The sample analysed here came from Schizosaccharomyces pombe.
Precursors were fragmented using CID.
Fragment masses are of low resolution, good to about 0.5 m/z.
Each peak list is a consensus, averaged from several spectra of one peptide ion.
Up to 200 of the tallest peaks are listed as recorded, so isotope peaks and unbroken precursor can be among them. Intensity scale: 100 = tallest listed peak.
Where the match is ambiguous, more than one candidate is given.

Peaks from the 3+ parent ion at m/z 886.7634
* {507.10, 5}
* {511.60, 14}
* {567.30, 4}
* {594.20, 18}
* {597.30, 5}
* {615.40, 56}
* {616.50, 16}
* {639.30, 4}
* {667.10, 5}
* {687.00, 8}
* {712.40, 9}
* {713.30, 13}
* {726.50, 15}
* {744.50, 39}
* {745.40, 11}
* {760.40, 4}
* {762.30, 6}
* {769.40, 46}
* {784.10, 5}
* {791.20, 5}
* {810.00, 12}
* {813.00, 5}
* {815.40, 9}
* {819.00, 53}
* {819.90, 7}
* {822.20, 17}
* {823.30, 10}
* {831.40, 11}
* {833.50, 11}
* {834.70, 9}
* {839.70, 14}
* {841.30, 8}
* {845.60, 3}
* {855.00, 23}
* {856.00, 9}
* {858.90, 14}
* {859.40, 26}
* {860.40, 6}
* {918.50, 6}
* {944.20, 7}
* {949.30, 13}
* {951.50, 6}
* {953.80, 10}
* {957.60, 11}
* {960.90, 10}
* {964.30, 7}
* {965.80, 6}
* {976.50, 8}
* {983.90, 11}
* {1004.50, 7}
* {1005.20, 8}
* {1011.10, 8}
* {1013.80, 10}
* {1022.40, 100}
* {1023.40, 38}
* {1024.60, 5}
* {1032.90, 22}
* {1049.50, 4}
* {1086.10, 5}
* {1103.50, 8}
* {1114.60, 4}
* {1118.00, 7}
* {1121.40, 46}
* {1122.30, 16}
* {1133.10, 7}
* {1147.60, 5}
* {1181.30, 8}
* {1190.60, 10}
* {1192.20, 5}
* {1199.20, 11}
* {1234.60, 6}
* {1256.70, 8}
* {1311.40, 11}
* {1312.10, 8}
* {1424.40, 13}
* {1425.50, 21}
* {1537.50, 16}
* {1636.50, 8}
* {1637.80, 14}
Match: IFYGILDQGSGC(+57.02)LIVYDEPQQDK [99%]
Calculated monoisotopic mass: 2657.2683 Da | Protein match: Probable 26S proteasome regulatory subunit rpn6 (rpn6, Q9P7S2) | Protein positions: 371-393 | Species: Schizosaccharomyces pombe
Labelled peaks:
ion	m/z
y8 2+	511.60
b11-H2O 2+	567.30
b5	594.20
y5-H2O	597.30
y5	615.40
y5 M+1	616.50
b13 2+	713.30
y6	744.50
y6 M+1	745.40
b14-H2O 2+	760.40
b14 2+	769.40
b15-H2O 2+	810.00
b15 2+	819.00
b7	822.20
b7 M+1	823.30
y7-H2O	841.30
y15 2+	855.00
y7	859.40
y7 M+1	860.40
y17 2+	976.50
y8 or b18 2+	1022.40
y18 2+	1032.90
y20 2+	1118.00
y9	1121.40
y9 M+1	1122.30
b21 2+	1199.20
y10	1234.60
b22 2+	1256.70
b12	1311.40
b13	1424.40
b14	1537.50